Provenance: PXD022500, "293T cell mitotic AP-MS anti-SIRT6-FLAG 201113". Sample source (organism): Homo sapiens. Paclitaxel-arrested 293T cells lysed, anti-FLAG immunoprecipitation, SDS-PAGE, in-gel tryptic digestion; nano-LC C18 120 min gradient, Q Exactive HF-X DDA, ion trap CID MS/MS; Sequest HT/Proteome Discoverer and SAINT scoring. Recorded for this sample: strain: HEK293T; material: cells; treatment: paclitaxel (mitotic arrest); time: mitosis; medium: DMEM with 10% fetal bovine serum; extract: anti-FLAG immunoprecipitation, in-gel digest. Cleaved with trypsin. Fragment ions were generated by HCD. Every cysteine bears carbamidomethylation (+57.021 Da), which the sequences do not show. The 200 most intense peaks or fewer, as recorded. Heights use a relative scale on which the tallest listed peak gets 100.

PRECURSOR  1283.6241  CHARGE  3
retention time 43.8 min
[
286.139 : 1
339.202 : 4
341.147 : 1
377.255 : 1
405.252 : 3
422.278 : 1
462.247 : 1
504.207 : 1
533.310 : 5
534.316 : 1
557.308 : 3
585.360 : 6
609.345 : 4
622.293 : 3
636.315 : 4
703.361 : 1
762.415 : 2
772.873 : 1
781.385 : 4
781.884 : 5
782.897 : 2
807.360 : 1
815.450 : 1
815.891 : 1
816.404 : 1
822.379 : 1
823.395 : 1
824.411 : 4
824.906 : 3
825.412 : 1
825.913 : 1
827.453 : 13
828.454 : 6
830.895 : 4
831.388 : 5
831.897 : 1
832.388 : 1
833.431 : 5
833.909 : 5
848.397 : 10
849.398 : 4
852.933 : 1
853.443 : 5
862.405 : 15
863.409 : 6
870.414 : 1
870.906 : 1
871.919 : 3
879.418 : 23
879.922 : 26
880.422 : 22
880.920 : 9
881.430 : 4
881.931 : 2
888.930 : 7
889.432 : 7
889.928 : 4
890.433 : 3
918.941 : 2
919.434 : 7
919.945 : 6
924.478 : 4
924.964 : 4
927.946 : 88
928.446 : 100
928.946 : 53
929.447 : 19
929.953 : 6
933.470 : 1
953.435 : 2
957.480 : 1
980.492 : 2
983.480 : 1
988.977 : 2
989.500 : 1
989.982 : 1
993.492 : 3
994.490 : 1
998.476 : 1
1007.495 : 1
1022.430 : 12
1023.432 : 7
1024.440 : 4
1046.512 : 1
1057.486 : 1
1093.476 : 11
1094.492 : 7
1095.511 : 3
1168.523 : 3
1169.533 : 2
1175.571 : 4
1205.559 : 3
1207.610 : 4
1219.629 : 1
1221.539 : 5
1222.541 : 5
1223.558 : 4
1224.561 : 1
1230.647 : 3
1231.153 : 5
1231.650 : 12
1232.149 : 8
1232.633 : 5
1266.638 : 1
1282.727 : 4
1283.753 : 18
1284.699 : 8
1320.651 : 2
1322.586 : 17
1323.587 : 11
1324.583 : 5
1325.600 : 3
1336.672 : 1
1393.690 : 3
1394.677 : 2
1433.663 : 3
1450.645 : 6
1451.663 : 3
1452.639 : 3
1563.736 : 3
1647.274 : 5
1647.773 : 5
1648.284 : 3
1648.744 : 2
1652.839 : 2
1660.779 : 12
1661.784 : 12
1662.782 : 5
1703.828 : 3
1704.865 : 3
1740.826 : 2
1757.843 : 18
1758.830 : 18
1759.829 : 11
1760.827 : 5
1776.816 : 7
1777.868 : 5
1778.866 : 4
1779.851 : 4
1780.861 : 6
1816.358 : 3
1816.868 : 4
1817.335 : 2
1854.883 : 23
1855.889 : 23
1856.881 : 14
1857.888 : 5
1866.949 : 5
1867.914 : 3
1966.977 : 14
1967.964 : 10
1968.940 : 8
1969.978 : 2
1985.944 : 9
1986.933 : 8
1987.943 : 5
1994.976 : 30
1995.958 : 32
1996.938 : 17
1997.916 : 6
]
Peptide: AFPQLGGRPGPEGEGSLESQPPPLQTQACPESSCLR[Methyl], probability 30% / AFPQLGGRPGPEGEGSLESQPPPLQTQACPE[Methyl]SSCLR, probability 10%
Measured neutral mass: 3847.850 Da
Interpreted peaks, taking the likeliest candidate: 339.202 [int. PQL], 341.147 [int. GPEG], 405.252 [int. PPPL], 462.247 [y3], 533.310 [int. PPPLQ], 534.316 [int. PPPLQ isotope], 557.308 [b5], 609.345 [int. PQLGGR], 636.315 [y5], 822.379 [y14-17^2], 827.453 [b8], 828.454 [b8 isotope], 830.895 [y14^2], 862.405 [y7], 863.409 [y7 isotope], 870.414 [y15-18^2], 879.418 [y15^2], 879.922 [y15^2 isotope], 880.422 [y15^2 2nd isotope], 880.920 [y15^2 3rd isotope], 918.941 [y16-18^2], 919.434 [y16-17^2], 927.946 [y16^2], 928.446 [y16^2 isotope], 928.946 [y16^2 2nd isotope], 929.447 [y16^2 3rd isotope], 988.977 [b20-18^2], 1022.430 [y8], 1023.432 [y8 isotope], 1024.440 [y8 2nd isotope], 1046.512 [b21^2], 1093.476 [y9], 1207.610 [b12], 1221.539 [y10], 1222.541 [y10 isotope], 1322.586 [y11], 1323.587 [y11 isotope], 1324.583 [y11 2nd isotope], 1393.690 [b14], 1450.645 [y12], 1563.736 [y13], 1660.779 [y14], 1661.784 [y14 isotope], 1662.782 [y14 2nd isotope], 1757.843 [y15], 1854.883 [y16], 1855.889 [y16 isotope], 1856.881 [y16 2nd isotope], 1857.888 [y16 3rd isotope], 1994.976 [b20]